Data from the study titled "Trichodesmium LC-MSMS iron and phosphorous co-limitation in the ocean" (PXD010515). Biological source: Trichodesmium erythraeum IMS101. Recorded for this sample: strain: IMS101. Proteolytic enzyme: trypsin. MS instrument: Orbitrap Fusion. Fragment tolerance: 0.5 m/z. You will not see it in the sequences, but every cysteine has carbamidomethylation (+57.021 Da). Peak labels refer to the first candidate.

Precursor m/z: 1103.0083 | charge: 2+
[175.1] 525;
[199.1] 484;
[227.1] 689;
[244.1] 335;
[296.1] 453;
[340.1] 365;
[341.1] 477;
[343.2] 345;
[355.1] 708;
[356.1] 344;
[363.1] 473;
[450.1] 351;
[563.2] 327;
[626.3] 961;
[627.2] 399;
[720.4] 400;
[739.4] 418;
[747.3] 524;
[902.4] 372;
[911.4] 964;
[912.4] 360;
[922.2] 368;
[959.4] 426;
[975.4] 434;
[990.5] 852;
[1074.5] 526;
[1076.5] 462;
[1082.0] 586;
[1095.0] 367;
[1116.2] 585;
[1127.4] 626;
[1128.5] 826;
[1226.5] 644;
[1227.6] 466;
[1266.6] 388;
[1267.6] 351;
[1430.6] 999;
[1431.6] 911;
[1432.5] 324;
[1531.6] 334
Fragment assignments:
175.1,y1 +R
911.4,y6
1127.4,y8 +SE
1226.5,y9 +V
1430.6,y11 +GF
227.1,b2 +IL
343.2,y2-H2O
296.1,b3-H2O
199.1,a2
747.3,a7
912.4,y6 iso1
1227.6,y9 iso1
1431.6,y11 iso1
Hits: {"ILSCSDVGFVSECLNYWR": "90%"}
Molecular formula: C97H145N25O30S2
Calculated monoisotopic mass: 2204.0031 Da
Precursor mass error: -0.5 ppm
Intensity explained: 39%
Bonds covered: 6 of 17
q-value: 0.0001
Organism: Trichodesmium erythraeum